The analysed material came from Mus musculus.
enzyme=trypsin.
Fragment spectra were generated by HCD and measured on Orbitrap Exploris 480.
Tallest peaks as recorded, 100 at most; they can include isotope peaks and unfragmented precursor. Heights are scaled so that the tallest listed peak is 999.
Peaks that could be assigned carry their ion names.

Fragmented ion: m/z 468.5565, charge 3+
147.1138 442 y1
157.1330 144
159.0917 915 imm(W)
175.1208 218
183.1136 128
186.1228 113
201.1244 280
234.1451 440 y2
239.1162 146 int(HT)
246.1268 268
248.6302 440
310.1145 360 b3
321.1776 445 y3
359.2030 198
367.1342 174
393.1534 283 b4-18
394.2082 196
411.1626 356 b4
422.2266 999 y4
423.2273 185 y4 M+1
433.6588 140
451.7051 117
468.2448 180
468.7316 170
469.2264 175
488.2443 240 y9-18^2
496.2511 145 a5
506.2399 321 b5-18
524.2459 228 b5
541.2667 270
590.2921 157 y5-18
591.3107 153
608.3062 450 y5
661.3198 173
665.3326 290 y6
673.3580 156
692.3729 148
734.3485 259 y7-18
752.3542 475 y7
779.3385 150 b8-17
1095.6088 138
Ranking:
  DGHTLQSGWTSSK, probability 99%
Modifications: none | Calculated mass: 1402.6477 Da | Share of listed intensity explained: 65% | Cleavages seen: 10 of 12 | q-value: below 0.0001 | Order taken from the database: D1-H3